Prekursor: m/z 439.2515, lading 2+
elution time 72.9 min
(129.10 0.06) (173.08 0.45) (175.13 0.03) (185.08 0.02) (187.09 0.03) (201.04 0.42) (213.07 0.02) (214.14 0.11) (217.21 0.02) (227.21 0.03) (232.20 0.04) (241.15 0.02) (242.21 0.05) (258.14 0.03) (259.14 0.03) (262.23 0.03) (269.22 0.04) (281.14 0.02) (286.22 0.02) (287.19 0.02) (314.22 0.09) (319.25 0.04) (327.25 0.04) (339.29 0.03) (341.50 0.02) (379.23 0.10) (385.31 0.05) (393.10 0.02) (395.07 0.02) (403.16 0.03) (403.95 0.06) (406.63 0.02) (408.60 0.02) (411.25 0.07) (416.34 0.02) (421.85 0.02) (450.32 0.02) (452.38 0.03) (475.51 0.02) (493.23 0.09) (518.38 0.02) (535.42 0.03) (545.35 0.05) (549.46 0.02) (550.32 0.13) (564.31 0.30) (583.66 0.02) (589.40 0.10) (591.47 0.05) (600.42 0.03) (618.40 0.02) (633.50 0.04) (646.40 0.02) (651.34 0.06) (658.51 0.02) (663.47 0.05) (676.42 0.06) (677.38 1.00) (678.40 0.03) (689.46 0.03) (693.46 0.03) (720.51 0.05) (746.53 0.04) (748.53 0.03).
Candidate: TVIANFGR (99%)
Modified residues: none
Chemical formula: C39H64N12O11
Calculated monoisotopic mass: 876.4818 Da
Bonds covered: 6 of 7
Measured neutral mass: 876.488 Da
Residues whose order the peaks leave open: T1-V2
Assignments: 175.13: y_1; 232.20: y_2; 379.23: y_3; 493.23: y_4; 564.31: y_5; 677.38: y_6; 201.04: b_2; 314.22: b_3; 385.31: b_4; 646.40: b_6; 214.14: y_2-H2O; 173.08: a_2; 286.22: a_3; 618.40: a_6; 678.40: y_6 iso1

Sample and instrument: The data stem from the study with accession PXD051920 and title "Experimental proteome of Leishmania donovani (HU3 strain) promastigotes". Source species: Leishmania donovani. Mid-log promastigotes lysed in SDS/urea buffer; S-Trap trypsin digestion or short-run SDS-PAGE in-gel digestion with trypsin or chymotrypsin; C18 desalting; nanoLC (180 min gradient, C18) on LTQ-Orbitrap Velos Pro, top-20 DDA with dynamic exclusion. Experimental condition: strain: HU3; material: promastigote cells; time: mid-logarithmic growth phase; medium: RPMI with 10% fetal bovine serum and hemin. Protease used: trypsin. Acquisition was done on LTQ Orbitrap Velos. Fragment masses are of low resolution, good to about 0.5 m/z.